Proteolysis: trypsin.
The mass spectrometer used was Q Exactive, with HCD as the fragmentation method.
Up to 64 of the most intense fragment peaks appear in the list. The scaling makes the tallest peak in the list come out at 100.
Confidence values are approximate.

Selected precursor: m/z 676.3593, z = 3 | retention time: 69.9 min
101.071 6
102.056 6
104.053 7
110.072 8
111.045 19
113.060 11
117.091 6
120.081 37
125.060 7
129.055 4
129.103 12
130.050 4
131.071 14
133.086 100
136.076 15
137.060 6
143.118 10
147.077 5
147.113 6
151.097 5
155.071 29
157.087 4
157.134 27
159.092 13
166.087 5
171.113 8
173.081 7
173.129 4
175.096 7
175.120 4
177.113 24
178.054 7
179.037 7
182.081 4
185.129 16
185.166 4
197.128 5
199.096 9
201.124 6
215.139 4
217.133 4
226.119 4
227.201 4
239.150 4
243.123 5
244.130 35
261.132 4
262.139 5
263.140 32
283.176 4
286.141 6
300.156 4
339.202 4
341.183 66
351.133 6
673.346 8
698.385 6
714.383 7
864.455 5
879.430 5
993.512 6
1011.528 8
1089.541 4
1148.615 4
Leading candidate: unknown
Observed mass: 2026.056 Da